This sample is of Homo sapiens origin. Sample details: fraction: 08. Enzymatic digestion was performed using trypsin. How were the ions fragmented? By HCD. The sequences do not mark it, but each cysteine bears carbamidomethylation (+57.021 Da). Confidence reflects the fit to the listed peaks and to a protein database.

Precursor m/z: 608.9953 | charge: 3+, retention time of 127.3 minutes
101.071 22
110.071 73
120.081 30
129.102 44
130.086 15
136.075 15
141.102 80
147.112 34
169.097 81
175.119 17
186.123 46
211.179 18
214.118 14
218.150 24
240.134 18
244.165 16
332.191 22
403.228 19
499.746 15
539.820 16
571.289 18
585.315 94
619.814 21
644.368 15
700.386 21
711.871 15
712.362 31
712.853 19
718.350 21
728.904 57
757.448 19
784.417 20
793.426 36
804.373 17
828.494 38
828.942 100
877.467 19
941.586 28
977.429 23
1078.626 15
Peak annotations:
immonium Q 101.071
immonium H 110.071
y1-H2O 129.102
y1-NH3 130.086
a2 141.102
y1 147.112
b2 169.097
y2 218.150
b3 240.134
y3 332.191
y4 403.228
y10^2+ 539.820
y17^3+ 585.315
y6 644.368
y13^2+ 700.386
b14^2+ 711.871
y14^2+ 728.904
y7 757.448
y15-H2O^2+ 784.417
y15^2+ 793.426
y8 828.494
y16^2+ 828.942
y17^2+ 877.467
y9 941.586
y10 1078.626
Peptide: APAEGPSHHLALQLANAK
ID confidence: confident
Alternatives: none
Modified residues: none; Share of listed intensity explained: 74%; Bond coverage: 14 of 17; Protein: Coiled-coil domain-containing protein 88B (CCDC88B, A6NC98); Position in protein: 247-264; Organism: Homo sapiens